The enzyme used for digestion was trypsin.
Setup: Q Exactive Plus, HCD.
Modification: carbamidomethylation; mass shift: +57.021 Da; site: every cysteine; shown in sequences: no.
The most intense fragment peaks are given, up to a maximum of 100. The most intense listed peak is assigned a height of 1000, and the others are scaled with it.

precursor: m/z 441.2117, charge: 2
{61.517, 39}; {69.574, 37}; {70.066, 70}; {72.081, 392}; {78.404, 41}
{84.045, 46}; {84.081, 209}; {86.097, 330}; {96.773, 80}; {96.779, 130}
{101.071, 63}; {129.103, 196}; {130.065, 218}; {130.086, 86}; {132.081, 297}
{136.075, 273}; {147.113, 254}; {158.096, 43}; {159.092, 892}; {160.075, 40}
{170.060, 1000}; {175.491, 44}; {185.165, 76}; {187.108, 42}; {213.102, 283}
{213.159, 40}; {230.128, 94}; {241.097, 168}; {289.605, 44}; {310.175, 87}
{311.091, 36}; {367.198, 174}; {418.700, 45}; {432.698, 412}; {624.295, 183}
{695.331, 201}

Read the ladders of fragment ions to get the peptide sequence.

The precursor ion at m/z 441.2117 carries charge 2+, so its neutral mass is 880.409 Da.

y series, C-terminal residue first, counted from water plus a proton (19.018):
y1 147.113: +128.095 = K
y2 310.175: +163.062 = Y
y3 367.198: +57.023 = G
y5 624.295: +257.097 = a gap consistent with A + W, or C(+57.02) + P, or E + Q
y6 695.331: +71.036 = A
From the final y ion to the whole peptide (MH+): 186.09 = W

Result: WA[257.097]GYK, incomplete where a mass is shown.

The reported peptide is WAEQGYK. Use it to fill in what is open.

Gap 257.097 -> EQ (257.101)
The peptide's calculated mass is 880.408 Da.

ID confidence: near certain, 99%
Fragment ions:
- imm. E-H2O, 84.045
- imm. K-NH3, 84.081
- imm. Q, 101.071
- y1-H2O, 129.103
- y1-NH3, 130.086
- imm. Y, 136.075
- y1, 147.113
- imm. W, 159.092
- a2, 230.128
- y2, 310.175
- y3, 367.198
- parent-NH3²⁺, 432.698
- y5, 624.295
- y6, 695.331